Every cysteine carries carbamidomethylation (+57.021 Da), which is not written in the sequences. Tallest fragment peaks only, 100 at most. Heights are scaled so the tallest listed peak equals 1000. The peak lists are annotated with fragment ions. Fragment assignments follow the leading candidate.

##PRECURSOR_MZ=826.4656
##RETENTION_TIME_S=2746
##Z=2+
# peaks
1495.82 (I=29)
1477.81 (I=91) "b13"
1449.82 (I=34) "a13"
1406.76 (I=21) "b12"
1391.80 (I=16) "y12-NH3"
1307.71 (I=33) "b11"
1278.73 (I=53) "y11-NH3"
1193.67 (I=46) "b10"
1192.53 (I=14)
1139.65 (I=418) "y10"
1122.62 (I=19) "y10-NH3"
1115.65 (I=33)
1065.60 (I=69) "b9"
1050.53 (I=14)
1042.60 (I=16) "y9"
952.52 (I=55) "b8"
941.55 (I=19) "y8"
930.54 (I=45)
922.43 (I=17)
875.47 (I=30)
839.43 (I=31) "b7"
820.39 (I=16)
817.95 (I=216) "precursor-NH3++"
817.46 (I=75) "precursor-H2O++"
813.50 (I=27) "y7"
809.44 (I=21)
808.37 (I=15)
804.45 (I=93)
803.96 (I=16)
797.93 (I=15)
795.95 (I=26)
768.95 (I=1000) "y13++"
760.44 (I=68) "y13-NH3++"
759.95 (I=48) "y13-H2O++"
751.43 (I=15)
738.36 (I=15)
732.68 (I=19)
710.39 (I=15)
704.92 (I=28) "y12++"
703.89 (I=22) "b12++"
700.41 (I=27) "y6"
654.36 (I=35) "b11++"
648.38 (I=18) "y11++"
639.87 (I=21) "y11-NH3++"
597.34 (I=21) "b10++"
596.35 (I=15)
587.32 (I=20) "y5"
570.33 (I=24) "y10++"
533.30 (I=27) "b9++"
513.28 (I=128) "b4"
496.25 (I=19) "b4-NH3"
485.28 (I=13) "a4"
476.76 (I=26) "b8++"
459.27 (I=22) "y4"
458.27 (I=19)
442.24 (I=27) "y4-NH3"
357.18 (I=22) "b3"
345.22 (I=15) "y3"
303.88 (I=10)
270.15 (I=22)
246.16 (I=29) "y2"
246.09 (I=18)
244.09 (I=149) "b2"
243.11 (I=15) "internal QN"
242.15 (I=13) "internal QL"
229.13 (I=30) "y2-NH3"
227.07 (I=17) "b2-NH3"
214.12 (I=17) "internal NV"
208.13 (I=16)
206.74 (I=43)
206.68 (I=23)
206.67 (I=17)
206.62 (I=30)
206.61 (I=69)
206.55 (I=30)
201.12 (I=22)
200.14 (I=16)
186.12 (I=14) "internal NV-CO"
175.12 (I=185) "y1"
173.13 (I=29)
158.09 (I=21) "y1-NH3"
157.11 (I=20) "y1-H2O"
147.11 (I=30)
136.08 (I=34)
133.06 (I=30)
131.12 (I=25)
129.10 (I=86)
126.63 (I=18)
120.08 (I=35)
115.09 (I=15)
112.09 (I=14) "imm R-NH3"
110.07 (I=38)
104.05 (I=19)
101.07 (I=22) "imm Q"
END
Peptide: DQLRPTQLLQNVAR (0.99)
Modifications: none
Elemental formula: C70H122N24O22
Backbone bonds with an ion: 13 of 13
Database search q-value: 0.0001
Source protein: Myoferlin (MYOF, Q9NZM1)
Location: 1669-1682
Neutral mass: 1650.917 Da

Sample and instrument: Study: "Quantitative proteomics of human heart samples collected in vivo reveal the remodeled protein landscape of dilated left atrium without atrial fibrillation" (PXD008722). The sample under study is from Homo sapiens. Sample details: material: right atrium biopsy; clinical group: mitral valve regurgitation; fraction: 3. Proteolytic enzyme: trypsin. MS2 spectra: HCD, acquired on Q Exactive.